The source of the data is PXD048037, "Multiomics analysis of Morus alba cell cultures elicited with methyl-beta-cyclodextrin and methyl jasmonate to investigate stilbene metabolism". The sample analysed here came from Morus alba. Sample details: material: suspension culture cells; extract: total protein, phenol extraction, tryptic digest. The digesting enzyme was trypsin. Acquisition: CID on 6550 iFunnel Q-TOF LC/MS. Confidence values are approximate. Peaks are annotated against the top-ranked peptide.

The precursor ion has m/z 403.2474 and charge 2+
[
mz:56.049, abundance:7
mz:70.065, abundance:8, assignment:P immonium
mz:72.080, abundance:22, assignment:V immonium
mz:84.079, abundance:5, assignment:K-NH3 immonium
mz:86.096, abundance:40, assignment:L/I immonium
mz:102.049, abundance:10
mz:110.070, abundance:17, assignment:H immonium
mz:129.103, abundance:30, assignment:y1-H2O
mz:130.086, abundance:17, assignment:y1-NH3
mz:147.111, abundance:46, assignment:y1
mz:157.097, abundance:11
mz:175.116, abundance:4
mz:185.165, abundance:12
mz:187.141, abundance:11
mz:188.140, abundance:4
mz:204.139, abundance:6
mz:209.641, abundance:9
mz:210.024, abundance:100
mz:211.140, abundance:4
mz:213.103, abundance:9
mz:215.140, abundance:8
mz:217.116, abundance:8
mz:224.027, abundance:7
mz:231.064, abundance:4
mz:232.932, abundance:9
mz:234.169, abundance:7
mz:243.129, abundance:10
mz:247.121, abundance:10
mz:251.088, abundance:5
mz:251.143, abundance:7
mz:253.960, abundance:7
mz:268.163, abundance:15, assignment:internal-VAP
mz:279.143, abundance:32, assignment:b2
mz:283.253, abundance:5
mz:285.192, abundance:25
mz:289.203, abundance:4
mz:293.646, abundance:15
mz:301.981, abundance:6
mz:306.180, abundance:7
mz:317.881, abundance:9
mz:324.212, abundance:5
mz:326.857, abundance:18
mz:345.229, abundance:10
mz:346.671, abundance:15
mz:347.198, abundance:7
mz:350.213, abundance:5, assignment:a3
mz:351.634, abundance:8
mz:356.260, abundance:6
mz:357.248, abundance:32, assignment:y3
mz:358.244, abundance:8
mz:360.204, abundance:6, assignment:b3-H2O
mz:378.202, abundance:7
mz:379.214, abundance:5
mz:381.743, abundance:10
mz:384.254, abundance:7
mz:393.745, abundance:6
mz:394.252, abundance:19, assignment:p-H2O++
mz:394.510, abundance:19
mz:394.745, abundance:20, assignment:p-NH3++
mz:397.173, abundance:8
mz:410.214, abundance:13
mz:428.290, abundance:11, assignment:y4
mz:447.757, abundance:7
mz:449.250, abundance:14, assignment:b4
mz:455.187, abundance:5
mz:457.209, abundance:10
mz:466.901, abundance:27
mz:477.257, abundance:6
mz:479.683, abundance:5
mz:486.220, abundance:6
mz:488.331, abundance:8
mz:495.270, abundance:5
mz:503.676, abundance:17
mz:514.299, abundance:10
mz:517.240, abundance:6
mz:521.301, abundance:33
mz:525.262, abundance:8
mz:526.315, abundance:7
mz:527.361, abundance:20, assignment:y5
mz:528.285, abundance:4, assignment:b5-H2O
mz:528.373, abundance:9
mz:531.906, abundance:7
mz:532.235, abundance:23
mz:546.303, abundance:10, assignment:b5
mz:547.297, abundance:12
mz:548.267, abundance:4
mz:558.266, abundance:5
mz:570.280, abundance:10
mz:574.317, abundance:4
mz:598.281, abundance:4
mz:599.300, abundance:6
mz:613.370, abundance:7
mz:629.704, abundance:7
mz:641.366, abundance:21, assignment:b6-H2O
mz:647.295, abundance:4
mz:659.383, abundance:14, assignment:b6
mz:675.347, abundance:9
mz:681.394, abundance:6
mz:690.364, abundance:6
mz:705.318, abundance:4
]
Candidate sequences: {"(fo)-IHVAPIK": "likely"}